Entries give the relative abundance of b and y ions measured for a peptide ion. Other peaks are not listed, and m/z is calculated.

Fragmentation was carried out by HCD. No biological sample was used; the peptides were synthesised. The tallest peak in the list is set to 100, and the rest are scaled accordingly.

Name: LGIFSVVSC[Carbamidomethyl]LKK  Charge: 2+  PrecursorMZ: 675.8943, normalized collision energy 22
147.113 [33%] "y1"
171.113 [4%] "b2"
275.208 [14%] "y2"
284.197 [52%] "b3"
388.292 [6%] "y3"
431.265 [20%] "b4"
518.297 [11%] "b5"
534.299 [97%] "y9++"
548.323 [19%] "y4"
590.842 [57%] "y10++"
617.366 [17%] "b6"
619.352 [49%] "y11++"
635.354 [55%] "y5"
716.434 [15%] "b7"
734.423 [88%] "y6"
803.466 [4%] "b8"
833.491 [44%] "y7"
920.523 [100%] "y8"
963.497 [3%] "b9"
1067.592 [78%] "y9"
1076.581 [10%] "b10"
1180.676 [4%] "y10"
1204.676 [22%] "b11"

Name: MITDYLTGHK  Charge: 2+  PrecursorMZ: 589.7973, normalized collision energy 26
147.113 [2%] "y1"
245.132 [30%] "b2"
341.193 [3%] "y3"
346.180 [5%] "b3"
442.241 [6%] "y4"
461.206 [3%] "b4"
467.735 [20%] "y8++"
524.277 [8%] "y9++"
555.325 [6%] "y5"
624.270 [1%] "b5"
718.388 [11%] "y6"
833.415 [13%] "y7"
934.463 [100%] "y8"
1032.482 [3%] "b9"
1047.547 [9%] "y9"

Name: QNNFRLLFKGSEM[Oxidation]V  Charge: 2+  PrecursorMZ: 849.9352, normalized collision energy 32
243.109 [22%] "b2"
265.122 [59%] "y2"
357.152 [19%] "b3"
394.164 [15%] "y3"
609.841 [19%] "b10++"
653.357 [29%] "b11++"
660.321 [16%] "b5"
666.313 [18%] "y6"
717.878 [36%] "b12++"
728.884 [18%] "y12++"
773.405 [22%] "b6"
791.396 [29%] "b13++"
813.381 [29%] "y7"
886.489 [69%] "b7"
1033.558 [100%] "b8"
1161.653 [97%] "b9"
1218.674 [22%] "b10"
1434.749 [19%] "b12"

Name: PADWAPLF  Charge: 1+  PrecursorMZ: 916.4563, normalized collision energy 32
169.097 [16%] "b2"
279.170 [10%] "y2"
284.124 [100%] "b3"
376.223 [33%] "y3"
447.260 [8%] "y4"
470.203 [31%] "b4"
541.241 [47%] "b5"
638.293 [6%] "b6"

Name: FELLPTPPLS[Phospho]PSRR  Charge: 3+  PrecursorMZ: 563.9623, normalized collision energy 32
175.119 [10%] "y1"
258.156 [3%] "y4++"
277.118 [100%] "b2"
390.202 [57%] "b3"
495.250 [95%] "y8++"
503.286 [2%] "b4"
515.305 [7%] "y4"
594.300 [21%] "y10++"
650.842 [6%] "y11++"
682.303 [2%] "y5"
707.384 [3%] "y12++"
892.440 [6%] "y7"
989.493 [9%] "y8"